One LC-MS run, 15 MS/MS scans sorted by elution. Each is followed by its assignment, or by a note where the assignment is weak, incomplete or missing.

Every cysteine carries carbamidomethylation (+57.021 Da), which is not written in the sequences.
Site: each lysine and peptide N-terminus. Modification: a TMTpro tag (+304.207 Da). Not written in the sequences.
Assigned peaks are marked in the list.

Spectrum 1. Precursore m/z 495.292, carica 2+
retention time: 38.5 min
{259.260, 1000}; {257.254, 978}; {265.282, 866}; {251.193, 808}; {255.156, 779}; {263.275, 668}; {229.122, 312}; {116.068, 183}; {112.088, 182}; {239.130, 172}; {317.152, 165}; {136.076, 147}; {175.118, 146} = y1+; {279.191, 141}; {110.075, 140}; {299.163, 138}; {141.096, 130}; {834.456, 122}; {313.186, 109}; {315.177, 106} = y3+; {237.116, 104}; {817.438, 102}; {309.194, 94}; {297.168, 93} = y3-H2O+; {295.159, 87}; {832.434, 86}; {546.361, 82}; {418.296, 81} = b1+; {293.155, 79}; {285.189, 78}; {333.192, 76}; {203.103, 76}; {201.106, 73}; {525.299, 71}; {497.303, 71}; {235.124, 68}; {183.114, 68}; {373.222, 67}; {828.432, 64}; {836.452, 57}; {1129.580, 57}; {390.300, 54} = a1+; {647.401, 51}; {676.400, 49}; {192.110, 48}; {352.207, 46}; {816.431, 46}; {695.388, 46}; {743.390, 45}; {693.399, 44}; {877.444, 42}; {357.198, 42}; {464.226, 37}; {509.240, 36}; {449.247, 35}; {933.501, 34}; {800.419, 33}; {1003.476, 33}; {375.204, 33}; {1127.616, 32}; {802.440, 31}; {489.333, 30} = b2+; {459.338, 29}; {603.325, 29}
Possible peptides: {"IAGEAS(-h2o)R": "30%", "IAGE(-h2o)ASR": "5%"}
Same sequence; the site is what is uncertain.

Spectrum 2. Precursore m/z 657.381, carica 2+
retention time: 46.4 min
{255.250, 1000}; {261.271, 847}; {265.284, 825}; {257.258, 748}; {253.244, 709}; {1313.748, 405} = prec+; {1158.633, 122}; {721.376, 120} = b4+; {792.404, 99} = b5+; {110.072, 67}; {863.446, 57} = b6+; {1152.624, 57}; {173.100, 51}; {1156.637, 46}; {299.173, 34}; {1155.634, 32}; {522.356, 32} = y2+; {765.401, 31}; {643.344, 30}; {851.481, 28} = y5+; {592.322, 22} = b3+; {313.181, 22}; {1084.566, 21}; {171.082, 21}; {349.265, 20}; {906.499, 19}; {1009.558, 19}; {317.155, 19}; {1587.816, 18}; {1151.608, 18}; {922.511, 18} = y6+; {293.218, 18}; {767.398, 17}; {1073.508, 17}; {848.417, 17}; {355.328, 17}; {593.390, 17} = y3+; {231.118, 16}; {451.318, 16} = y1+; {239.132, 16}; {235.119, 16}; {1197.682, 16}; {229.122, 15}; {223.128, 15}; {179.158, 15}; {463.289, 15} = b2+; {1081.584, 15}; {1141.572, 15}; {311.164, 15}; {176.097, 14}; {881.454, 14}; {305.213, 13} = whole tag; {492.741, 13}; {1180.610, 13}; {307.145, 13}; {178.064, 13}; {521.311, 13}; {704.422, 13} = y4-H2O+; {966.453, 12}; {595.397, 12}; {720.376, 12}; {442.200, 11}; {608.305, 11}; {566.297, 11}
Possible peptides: {"SAEEAAK": "70%"}

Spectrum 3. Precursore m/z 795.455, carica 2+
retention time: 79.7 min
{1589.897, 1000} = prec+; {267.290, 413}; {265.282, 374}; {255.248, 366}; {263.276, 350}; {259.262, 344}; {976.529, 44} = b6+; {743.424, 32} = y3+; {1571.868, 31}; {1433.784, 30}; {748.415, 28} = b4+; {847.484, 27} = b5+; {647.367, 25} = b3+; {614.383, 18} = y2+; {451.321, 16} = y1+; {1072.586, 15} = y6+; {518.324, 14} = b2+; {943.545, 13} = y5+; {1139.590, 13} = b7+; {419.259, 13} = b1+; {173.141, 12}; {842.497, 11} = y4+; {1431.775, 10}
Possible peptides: {"NVETVEYK": "90%"}
Modifications: only the fixed ones
Chemical formula: C59[13C]14H118N12[15N]4O22
Theoretical neutral mass: 1588.8958 Da
Backbone bonds with an ion: 7 of 7
Residues the ladder does not order: none

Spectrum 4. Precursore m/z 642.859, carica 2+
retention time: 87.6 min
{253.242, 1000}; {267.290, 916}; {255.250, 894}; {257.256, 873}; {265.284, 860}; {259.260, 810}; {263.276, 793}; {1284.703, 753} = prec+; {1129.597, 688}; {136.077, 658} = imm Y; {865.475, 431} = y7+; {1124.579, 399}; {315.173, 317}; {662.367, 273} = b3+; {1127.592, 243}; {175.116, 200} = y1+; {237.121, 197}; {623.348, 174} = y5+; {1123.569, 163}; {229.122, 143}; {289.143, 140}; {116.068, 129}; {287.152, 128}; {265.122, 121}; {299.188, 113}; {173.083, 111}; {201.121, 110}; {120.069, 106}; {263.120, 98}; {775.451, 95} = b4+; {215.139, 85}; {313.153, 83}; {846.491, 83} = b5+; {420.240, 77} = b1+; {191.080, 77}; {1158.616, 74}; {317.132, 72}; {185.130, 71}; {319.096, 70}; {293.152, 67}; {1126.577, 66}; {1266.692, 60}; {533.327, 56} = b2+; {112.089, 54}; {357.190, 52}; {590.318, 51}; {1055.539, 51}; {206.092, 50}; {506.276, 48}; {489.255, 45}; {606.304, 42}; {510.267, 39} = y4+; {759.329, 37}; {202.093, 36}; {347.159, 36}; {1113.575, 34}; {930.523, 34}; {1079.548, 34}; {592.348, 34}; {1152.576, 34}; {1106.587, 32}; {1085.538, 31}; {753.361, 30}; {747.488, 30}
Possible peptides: {"DIEIATYR": "60%", "DLEIATYR": "10%"}
I/L variants: identical fragment masses.

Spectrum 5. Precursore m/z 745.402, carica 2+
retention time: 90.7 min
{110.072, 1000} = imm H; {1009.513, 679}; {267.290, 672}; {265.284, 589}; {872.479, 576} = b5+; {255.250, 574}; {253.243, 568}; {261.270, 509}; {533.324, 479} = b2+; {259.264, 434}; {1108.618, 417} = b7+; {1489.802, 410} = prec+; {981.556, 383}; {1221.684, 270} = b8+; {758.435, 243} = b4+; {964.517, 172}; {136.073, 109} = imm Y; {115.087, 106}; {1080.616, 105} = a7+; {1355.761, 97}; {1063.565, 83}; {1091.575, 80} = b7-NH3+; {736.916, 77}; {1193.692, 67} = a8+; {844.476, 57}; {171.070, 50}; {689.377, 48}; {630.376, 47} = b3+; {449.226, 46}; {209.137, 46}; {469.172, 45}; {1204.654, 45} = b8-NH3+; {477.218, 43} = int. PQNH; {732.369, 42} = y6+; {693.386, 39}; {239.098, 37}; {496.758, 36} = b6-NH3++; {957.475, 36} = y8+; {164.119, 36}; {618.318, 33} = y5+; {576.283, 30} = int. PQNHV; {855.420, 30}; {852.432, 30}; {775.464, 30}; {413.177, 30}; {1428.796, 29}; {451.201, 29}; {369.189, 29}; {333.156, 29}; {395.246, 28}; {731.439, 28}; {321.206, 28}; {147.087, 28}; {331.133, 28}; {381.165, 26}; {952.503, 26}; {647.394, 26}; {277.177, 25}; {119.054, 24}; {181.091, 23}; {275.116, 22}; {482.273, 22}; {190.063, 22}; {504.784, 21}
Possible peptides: {"LDPQNHVLYS": "99%"}
Modifications: only the fixed ones
Chemical formula: C61[13C]7H105N15[15N]2O20
Theoretical neutral mass: 1488.7897 Da
Backbone bonds with an ion: 6 of 9
Residues the ladder does not order: L1-D2, H6-V7, Y9-S10

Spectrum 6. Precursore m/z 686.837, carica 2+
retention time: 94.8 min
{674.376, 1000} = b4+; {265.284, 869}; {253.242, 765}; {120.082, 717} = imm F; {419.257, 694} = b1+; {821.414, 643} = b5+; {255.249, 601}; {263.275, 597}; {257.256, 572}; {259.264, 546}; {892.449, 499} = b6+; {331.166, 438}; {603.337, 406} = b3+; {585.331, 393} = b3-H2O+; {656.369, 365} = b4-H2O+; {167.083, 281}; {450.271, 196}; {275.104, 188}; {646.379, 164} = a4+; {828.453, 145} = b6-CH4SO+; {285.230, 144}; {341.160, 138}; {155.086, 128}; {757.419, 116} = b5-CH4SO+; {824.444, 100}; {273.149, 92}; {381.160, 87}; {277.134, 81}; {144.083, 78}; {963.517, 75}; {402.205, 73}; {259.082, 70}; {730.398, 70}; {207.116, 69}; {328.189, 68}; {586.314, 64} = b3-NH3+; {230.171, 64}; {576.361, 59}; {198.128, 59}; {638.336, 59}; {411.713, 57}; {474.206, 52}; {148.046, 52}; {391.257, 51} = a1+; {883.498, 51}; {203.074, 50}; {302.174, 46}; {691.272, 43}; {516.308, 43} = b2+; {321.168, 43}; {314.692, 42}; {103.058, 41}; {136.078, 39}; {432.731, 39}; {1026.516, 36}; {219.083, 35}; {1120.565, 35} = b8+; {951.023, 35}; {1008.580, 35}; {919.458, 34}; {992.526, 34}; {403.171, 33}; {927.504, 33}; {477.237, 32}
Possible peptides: {"NPSAM(ox)AVESF": "98%"}
Modifications: oxidation on M5
Chemical formula: C53[13C]7H94N12[15N]2O20S
Theoretical neutral mass: 1371.6665 Da
Backbone bonds with an ion: 7 of 9
Residues the ladder does not order: V7-E8, S9-F10

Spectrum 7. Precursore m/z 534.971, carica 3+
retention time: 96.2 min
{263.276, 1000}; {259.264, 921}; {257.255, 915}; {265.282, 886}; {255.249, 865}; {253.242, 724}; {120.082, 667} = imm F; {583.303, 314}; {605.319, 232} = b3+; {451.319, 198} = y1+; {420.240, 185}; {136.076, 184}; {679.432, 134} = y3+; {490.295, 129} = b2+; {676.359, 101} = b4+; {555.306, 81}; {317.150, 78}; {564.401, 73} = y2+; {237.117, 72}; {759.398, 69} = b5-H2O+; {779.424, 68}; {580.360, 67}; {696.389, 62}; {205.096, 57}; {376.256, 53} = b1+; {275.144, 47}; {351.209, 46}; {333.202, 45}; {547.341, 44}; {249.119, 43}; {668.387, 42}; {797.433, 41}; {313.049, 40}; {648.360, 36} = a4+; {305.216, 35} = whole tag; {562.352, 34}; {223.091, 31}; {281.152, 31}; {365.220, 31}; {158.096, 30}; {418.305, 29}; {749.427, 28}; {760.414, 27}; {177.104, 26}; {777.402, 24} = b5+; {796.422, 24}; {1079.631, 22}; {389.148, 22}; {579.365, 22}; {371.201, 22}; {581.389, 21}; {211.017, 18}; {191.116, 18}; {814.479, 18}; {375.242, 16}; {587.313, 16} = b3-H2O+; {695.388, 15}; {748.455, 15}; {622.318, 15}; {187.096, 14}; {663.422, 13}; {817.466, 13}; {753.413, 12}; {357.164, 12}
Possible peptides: {"ANDATFDIK": "98%"}
Modifications: only the fixed ones
Chemical formula: C59[13C]14H117N13[15N]4O22
Theoretical neutral mass: 1601.8910 Da
Backbone bonds with an ion: 8 of 8
Residues the ladder does not order: none

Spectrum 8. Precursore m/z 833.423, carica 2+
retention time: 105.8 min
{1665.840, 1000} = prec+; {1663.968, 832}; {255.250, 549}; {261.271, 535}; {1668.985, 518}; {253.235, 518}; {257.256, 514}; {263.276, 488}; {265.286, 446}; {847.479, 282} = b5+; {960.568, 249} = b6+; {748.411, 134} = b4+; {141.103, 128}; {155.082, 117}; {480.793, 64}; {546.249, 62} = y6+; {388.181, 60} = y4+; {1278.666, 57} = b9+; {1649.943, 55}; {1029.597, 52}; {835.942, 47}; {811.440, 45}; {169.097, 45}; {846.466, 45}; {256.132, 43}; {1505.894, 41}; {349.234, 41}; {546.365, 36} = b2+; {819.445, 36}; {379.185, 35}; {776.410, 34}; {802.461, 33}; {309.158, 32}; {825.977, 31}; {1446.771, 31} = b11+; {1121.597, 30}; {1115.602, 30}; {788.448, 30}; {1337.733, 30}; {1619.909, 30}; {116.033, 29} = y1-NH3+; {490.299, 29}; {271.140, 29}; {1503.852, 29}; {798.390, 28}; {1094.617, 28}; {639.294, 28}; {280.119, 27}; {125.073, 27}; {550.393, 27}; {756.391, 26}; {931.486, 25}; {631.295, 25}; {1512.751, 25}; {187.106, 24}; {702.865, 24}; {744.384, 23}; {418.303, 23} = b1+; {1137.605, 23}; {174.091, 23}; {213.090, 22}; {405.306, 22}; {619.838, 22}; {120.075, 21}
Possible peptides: {"LQSDVLCTGPASN": "85%"}
Modifications: only the fixed ones
Chemical formula: C63[13C]7H117N17[15N]2O25S
Theoretical neutral mass: 1664.8364 Da
Backbone bonds with an ion: 8 of 12
Residues the ladder does not order: S3-D4, T8-G9, P10-A11, S12-N13

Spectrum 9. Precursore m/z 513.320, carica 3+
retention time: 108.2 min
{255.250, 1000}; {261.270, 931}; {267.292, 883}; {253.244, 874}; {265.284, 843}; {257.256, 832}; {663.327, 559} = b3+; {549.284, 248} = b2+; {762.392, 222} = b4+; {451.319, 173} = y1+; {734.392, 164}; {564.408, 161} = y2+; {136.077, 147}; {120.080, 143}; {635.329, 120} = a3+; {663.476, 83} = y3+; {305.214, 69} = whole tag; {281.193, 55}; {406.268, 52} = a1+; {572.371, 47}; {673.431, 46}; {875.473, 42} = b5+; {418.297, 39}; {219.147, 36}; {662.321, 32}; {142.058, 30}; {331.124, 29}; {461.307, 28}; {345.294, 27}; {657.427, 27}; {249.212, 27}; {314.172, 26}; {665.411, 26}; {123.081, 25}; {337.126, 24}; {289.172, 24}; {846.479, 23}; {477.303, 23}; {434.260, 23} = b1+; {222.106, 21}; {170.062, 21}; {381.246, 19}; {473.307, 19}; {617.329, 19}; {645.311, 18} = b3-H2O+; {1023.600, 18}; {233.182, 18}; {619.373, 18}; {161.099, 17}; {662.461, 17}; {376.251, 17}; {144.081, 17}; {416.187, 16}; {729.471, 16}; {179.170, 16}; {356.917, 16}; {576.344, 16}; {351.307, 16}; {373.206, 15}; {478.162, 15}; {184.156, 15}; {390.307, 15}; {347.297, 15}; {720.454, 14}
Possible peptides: {"EDNVLVLK": "99%"}
Modifications: only the fixed ones
Chemical formula: C57[13C]14H122N12[15N]4O20
Theoretical neutral mass: 1536.9372 Da
Backbone bonds with an ion: 7 of 7
Residues the ladder does not order: none

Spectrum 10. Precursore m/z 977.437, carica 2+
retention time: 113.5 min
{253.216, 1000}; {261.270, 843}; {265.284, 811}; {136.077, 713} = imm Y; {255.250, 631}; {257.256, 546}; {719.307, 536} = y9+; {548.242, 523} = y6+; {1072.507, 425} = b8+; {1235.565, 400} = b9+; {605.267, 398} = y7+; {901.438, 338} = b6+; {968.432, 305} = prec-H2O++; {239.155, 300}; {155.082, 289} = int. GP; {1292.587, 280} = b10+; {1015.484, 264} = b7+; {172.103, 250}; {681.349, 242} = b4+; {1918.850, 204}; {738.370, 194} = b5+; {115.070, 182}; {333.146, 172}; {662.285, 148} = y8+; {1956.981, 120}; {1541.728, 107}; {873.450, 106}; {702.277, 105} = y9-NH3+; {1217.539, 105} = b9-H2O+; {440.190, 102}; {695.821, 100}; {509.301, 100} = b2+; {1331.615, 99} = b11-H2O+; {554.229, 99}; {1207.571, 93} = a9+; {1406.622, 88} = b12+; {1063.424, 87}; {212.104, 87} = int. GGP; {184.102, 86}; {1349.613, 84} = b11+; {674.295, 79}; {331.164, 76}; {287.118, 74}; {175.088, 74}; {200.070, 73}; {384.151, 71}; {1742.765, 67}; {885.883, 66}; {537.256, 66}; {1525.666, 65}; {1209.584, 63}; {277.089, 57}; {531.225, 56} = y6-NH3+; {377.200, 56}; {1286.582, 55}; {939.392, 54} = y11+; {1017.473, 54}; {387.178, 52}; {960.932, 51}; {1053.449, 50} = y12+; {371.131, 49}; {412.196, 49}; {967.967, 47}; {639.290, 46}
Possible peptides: {"GFGDGYNGYGGGPGGGNF": "99%"}
Modifications: only the fixed ones
Chemical formula: C81[13C]7H117N21[15N]2O28
Theoretical neutral mass: 1952.8614 Da
Backbone bonds with an ion: 10 of 17
Residues the ladder does not order: G1-F2, G3-D4, P13-F18

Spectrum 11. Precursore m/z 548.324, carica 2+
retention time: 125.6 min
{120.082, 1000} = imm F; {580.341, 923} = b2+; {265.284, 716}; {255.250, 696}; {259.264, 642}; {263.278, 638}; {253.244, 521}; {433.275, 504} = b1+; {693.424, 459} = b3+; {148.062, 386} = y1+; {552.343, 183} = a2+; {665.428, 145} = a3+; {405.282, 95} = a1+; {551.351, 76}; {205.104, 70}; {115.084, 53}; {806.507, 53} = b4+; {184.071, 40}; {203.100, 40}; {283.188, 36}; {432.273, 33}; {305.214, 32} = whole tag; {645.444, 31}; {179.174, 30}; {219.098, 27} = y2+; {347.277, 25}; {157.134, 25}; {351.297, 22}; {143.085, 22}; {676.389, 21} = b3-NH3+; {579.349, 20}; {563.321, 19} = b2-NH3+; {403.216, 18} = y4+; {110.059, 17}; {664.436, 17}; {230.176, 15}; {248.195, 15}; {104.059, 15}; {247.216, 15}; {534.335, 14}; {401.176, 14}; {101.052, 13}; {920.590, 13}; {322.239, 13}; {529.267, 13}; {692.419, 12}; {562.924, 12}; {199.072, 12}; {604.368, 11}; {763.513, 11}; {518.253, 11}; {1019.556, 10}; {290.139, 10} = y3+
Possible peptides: {"QFLLAAE": "98%"}
Modifications: only the fixed ones
Chemical formula: C45[13C]7H83N9[15N]2O14
Theoretical neutral mass: 1094.6297 Da
Backbone bonds with an ion: 6 of 6
Residues the ladder does not order: none

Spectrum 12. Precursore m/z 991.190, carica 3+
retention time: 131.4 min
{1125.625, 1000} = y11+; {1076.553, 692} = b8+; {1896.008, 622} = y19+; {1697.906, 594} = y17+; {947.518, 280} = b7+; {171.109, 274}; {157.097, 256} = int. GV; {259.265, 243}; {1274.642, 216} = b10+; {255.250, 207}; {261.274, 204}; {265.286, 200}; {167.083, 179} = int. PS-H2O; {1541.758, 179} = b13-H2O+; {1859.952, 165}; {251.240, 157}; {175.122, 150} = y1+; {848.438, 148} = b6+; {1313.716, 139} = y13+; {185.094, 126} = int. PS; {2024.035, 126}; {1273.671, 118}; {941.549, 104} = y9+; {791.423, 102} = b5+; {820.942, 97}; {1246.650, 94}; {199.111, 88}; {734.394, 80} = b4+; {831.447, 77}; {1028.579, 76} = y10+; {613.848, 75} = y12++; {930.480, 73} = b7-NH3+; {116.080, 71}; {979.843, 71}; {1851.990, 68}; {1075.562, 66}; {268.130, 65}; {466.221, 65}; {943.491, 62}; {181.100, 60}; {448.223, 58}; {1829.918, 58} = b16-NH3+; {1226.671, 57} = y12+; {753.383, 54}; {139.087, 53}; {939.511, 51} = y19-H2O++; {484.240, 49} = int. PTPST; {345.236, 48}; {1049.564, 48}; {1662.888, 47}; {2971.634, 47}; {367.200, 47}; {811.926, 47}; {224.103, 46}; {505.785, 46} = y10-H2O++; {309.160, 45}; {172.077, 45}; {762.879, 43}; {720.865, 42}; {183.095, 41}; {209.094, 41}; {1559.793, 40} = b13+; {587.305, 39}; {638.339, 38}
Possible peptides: {"SDINGGVEPTPSTVSTPSPSADLLGLR": "99%"}
Modifications: only the fixed ones
Chemical formula: C121[13C]7H212N32[15N]2O46
Theoretical neutral mass: 2970.5470 Da
Backbone bonds with an ion: 13 of 26
Residues the ladder does not order: S1-N4, P9-T10, P11-T13, P19-L26

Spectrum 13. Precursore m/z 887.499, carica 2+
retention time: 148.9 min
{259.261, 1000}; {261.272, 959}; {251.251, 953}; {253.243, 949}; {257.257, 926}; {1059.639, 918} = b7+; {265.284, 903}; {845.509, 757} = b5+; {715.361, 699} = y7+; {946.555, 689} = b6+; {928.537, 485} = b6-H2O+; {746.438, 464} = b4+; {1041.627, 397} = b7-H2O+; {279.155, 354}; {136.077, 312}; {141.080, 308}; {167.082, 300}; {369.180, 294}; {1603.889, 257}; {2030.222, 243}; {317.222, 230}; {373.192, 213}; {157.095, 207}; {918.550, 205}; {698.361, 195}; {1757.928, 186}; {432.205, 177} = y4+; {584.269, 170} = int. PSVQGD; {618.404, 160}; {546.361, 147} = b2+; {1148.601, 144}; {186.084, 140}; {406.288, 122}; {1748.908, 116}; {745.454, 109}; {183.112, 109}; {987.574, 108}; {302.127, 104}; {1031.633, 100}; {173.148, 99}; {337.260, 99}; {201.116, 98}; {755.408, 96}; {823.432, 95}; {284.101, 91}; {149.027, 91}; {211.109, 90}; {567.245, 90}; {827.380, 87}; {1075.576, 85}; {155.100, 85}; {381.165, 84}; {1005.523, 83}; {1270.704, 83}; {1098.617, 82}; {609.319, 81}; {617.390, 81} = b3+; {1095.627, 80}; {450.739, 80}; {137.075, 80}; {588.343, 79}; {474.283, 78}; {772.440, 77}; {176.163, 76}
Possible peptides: {"LQAEVTLPSVQGDL": "99%"}
Modifications: only the fixed ones
Chemical formula: C72[13C]7H133N17[15N]2O26
Theoretical neutral mass: 1772.9845 Da
Backbone bonds with an ion: 7 of 13
Residues the ladder does not order: L1-Q2, P8-V10, Q11-L14

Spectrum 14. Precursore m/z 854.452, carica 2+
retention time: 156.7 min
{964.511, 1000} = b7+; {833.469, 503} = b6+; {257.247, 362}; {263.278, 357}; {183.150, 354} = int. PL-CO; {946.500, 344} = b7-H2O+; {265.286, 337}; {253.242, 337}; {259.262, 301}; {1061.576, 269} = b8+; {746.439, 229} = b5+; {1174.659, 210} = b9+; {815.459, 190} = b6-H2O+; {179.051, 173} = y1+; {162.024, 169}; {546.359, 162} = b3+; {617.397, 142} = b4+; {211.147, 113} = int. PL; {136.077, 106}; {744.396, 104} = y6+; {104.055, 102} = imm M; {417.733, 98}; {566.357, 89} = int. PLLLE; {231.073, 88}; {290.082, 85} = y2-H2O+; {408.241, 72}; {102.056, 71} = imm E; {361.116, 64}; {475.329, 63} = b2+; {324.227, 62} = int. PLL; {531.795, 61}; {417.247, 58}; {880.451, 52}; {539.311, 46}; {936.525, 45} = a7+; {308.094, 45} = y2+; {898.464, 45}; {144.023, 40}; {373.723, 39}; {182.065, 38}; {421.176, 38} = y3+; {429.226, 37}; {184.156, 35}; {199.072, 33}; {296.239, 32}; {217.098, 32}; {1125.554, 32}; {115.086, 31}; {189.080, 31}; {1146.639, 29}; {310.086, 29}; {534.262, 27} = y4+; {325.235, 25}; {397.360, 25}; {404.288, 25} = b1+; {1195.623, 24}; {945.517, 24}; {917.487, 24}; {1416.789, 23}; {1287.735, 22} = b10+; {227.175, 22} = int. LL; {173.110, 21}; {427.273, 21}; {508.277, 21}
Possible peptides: {"VAAAESMPLLLEC": "99%"}
Modifications: only the fixed ones
Chemical formula: C68[13C]7H127N15[15N]2O23S2
Theoretical neutral mass: 1706.8908 Da
Backbone bonds with an ion: 12 of 12
Residues the ladder does not order: none

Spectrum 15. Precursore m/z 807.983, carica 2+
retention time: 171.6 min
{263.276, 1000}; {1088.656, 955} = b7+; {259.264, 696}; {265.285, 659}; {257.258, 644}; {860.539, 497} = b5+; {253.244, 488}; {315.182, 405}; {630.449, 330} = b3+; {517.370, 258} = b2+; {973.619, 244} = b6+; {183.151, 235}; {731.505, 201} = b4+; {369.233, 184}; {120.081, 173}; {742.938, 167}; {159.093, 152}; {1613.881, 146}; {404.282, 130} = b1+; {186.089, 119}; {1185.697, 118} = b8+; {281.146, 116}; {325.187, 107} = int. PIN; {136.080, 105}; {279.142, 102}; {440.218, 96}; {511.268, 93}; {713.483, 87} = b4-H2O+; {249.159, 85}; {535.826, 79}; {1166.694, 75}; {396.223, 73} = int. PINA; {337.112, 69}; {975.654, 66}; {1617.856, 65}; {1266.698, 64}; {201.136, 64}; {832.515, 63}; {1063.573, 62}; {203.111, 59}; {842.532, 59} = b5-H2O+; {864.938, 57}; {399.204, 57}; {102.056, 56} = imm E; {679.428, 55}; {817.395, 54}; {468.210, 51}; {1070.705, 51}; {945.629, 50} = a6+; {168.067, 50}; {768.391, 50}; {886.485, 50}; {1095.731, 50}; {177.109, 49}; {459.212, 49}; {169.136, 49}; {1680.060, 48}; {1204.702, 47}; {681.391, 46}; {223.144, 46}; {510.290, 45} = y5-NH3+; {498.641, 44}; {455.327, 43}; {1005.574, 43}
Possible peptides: {"VIITEIDPINAL": "99%"}
Modifications: only the fixed ones
Chemical formula: C68[13C]7H128N14[15N]2O22
Theoretical neutral mass: 1613.9565 Da
Backbone bonds with an ion: 8 of 11
Residues the ladder does not order: I9-L12

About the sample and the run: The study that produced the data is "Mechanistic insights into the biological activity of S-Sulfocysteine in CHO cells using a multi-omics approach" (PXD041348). Organism of origin: Cricetulus griseus. Experimental condition: run type: fraction series; strain: CHO-K1 GS; material: cells; extract: tryptic peptides, high pH reversed-phase fraction; fraction: fraction 2. The protease used was trypsin. The mass spectrometer used for acquisition was timsTOF Pro.